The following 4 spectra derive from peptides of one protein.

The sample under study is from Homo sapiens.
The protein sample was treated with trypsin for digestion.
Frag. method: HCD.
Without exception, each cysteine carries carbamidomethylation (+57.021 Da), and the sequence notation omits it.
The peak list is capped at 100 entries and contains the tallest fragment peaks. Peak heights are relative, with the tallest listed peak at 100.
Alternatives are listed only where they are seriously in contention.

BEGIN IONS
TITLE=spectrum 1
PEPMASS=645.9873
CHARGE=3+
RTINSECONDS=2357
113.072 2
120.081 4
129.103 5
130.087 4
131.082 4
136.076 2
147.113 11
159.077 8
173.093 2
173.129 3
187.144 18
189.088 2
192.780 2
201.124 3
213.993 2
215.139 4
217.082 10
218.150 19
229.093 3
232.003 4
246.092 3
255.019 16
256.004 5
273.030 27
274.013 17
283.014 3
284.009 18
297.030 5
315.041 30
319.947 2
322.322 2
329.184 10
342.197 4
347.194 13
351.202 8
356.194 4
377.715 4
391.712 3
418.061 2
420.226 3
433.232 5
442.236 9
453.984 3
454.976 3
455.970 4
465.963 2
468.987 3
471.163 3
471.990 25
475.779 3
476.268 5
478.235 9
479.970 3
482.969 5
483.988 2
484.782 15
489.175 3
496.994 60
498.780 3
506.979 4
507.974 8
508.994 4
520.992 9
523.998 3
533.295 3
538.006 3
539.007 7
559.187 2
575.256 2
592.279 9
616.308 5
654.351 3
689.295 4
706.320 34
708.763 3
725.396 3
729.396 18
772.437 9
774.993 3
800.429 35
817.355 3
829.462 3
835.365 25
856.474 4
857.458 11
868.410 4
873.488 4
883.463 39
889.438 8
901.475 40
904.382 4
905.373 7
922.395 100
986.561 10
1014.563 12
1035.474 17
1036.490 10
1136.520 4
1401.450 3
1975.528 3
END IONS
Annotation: 147.113 y1 +K, 218.150 y2 +A, 347.194 y3 +E, 478.235 y4 +M, 592.279 y5 +N, 706.320 y6 +N, 835.365 y7 +E, 922.395 y8 +S, 1035.474 y9 +L, 1136.520 y10 +T, 889.438 y16++, 159.077 b2 +GT, 616.308 b6, 729.396 b7 +L, 800.429 b8 +A, 901.475 b9 +T, 1014.563 b10 +L, 129.103 y1-H2O, 130.087 y1-NH3, 201.124 y2-NH3, 329.184 y3-H2O, 575.256 y5-NH3, 689.295 y6-NH3, 817.355 y7-H2O, 904.382 y8-H2O, 905.373 y8-NH3, 356.194 b7-H2O++, 391.712 b8-H2O++, 883.463 b9-H2O, 442.236 b9-H2O++, 498.780 b10-H2O++, 131.082 a2, 772.437 a8, 986.561 a10, 173.093 internal TA, 187.144 internal TL-CO, 189.088 internal SE-CO, 215.139 internal TL, 217.082 internal SE, 229.093 internal NN, 246.092 internal NM, 489.175 internal ENNM
Assignment: GTAERTLATLSENNMEAK [firm, 99%]

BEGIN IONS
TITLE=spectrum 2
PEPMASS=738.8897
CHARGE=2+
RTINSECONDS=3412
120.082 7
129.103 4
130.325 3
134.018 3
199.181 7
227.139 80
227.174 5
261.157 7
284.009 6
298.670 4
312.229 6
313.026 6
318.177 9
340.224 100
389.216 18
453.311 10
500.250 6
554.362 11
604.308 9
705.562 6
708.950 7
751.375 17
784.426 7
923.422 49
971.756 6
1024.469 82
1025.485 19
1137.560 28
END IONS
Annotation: 261.157 y2 +NK, 318.177 y3 +G, 389.216 y4 +A, 604.308 y6 +SQ, 751.375 y7 +F, 923.422 y9 +GD, 1024.469 y10 +T, 1137.560 y11 +L, 227.139 b2 +(+42.01)-AL, 340.224 b3 +L, 453.311 b4 +L, 554.362 b5 +T, 129.103 y1-H2O, 500.250 y5-NH3, 312.229 a3, 199.181 internal LL-CO, 227.174 internal LL, 120.082 Imm-F
Assignment: (+42.01)-ALLLTGDFSQAGNK [firm, 99%]

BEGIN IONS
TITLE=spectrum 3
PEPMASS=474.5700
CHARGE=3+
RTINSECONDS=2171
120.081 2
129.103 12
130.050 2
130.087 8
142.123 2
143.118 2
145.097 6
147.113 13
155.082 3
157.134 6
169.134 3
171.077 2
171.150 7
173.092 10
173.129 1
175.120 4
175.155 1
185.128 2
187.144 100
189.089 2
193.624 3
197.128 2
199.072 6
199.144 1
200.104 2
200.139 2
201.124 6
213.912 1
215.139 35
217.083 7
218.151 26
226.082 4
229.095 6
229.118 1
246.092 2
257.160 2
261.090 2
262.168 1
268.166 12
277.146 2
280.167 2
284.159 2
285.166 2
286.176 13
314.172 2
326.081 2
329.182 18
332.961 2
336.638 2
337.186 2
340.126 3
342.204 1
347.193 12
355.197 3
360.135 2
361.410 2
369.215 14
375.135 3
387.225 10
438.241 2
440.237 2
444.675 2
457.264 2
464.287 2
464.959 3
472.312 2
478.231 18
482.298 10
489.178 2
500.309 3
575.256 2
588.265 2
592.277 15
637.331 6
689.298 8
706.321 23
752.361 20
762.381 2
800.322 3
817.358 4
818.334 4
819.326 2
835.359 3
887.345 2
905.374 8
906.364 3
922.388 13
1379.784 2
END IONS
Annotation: 147.113 y1 +K, 218.151 y2 +A, 347.193 y3 +E, 478.231 y4 +M, 592.277 y5 +N, 706.321 y6 +N, 835.359 y7 +E, 922.388 y8 +S, 215.139 b2 +TL, 286.176 b3 +A, 387.225 b4 +T, 500.309 b5 +L, 129.103 y1-H2O, 130.087 y1-NH3, 200.139 y2-H2O, 201.124 y2-NH3, 329.182 y3-H2O, 575.256 y5-NH3, 689.298 y6-NH3, 817.358 y7-H2O, 818.334 y7-NH3, 905.374 y8-NH3, 197.128 b2-H2O, 268.166 b3-H2O, 369.215 b4-H2O, 482.298 b5-H2O, 187.144 a2, 472.312 a5, 145.097 internal AT-CO, 155.082 internal AT-H2O, 157.134 internal LA-CO, 173.092 internal AT, 185.128 internal LA, 189.089 internal SE-CO, 199.072 internal SE-H2O, 217.083 internal SE, 229.095 internal NN, 246.092 internal NM, 261.090 internal ME, 360.135 internal NNM, 375.135 internal NME, 489.178 internal ENNM
Assignment: TLATLSENNMEAK [firm, 99%]

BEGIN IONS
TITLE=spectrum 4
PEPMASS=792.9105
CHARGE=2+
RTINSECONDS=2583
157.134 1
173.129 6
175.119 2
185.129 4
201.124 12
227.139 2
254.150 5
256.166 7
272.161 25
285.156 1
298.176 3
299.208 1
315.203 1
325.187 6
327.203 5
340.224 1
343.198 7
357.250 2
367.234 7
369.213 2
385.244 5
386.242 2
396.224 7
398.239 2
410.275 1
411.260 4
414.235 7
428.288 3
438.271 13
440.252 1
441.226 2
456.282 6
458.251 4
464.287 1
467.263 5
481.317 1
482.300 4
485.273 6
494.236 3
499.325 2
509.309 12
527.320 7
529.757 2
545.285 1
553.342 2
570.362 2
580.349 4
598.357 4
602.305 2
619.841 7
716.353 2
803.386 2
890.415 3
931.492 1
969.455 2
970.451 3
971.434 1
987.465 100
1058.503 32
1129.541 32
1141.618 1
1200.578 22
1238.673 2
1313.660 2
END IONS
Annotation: 175.119 y1 +R, 458.251 y3 +PW, 545.285 y4 +S, 602.305 y5 +G, 716.353 y6 +N, 803.386 y7 +S, 890.415 y8 +S, 987.465 y9 +P, 494.236 y9++, 1058.503 y10 +A, 529.757 y10++, 1129.541 y11 +A, 1200.578 y12 +A, 1313.660 y13 +L, 201.124 b2 +SL, 272.161 b3 +A, 385.244 b4 +L, 456.282 b5 +A, 527.320 b6 +A, 598.357 b7 +A, 441.226 y3-NH3, 969.455 y9-H2O, 254.150 b3-H2O, 367.234 b4-H2O, 438.271 b5-H2O, 509.309 b6-H2O, 580.349 b7-H2O, 173.129 a2, 357.250 a4, 428.288 a5, 499.325 a6, 570.362 a7, 157.134 internal LA-CO, 185.129 internal LA, 256.166 internal ALA, 327.203 internal ALAA
Assignment: SLALAAAPSSNGSPWR [firm, 99%]

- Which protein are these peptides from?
  Large ribosomal subunit protein mL46 (MRPL46, Q9H2W6).

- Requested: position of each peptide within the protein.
  SLALAAAPSSNGSPWR (31-46), GTAERTLATLSENNMEAK (186-203), TLATLSENNMEAK (191-203), ALLLTGDFSQAGNK (236-249).

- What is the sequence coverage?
  The peptides include 48 of the 279 residues of the protein (17%).